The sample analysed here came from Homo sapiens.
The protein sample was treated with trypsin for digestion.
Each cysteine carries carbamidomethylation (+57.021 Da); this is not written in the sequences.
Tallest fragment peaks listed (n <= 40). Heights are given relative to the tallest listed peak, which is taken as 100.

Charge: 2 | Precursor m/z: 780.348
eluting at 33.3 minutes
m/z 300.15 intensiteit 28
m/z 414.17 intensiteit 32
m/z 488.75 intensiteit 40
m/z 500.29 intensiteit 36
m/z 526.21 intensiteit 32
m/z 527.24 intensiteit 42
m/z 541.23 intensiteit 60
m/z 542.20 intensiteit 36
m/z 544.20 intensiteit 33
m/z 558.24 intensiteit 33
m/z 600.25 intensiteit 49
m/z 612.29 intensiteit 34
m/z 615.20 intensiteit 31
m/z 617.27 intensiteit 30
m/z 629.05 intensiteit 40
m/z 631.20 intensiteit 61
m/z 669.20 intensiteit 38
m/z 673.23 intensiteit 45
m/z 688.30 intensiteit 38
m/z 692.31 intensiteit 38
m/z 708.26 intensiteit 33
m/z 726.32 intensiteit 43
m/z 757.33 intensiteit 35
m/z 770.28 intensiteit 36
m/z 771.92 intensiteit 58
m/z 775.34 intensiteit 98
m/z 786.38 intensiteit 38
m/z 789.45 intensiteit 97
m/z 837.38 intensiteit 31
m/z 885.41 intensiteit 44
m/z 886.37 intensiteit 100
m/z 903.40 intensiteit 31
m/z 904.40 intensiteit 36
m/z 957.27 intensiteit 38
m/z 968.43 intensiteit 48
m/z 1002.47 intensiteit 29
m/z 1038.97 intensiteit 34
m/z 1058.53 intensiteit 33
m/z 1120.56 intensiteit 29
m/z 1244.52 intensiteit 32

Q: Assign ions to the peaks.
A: 617.27 -> y4 | 688.30 -> y5 | 775.34 -> y6 | 903.40 -> y7 | 1002.47 -> y8 | 300.15 -> b3 | 558.24 -> b5 | 600.25 -> y4-NH3 | 757.33 -> y6-H2O | 886.37 -> y7-NH3 | 542.20 -> int ALY(ph)N | 904.40 -> y7 isotope

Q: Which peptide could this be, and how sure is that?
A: ADLEEVQSALY(ph)NK
Estimated probability: 0.90

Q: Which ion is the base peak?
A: You are looking at y7-NH3 at m/z 886.37, which corresponds to the last 7 residues (QSALYNK), charge 1+ after loss of ammonia.